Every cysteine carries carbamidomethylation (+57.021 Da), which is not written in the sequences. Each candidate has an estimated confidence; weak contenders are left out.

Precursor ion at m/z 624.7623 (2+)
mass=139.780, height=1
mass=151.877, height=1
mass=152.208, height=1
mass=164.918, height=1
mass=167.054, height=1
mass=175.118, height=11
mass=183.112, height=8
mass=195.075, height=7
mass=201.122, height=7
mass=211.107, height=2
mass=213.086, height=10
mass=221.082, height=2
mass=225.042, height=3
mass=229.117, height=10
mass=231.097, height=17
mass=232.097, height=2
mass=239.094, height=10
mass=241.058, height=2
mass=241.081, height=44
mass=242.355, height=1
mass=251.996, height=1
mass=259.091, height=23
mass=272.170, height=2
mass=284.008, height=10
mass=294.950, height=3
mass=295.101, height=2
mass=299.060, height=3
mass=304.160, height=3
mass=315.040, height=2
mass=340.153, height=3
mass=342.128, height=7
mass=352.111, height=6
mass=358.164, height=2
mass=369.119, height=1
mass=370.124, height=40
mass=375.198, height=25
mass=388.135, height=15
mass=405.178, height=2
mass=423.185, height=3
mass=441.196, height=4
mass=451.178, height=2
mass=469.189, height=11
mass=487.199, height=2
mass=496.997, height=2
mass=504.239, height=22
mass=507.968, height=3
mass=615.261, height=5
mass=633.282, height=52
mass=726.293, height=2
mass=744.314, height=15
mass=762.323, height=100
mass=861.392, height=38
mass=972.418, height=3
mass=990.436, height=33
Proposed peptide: EEEVEEEAER (very high, 99%)
From protein: ATPase MORC2 (MORC2, Q9Y6X9) | Protein positions: 745-754 | Protein's organism: Homo sapiens | Measured neutral mass: 1247.510 Da
Peak labels:
| m/z | ion |
|---|---|
| 762.32 | y6 |
| 633.28 | y5 |
| 241.08 | b2-H2O |
| 370.12 | b3-H2O |
| 861.39 | y7 |
| 990.44 | y8 |
| 375.20 | y3 |
| 259.09 | b2 |
| 504.24 | y4 |
| 231.10 | a2 |
| 388.14 | b3 |
| 744.31 | y6-H2O |
| 469.19 | b4-H2O |
| 175.12 | y1 |
| 229.12 | internal-EV |
| 201.12 | internal-EV-CO |
| 972.42 | y8-H2O |
| 304.16 | y2 |
| 211.11 | internal-EV-H2O |
| 487.20 | b4 |

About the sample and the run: The sample was taken from Homo sapiens. The experiment used HCD for fragmentation.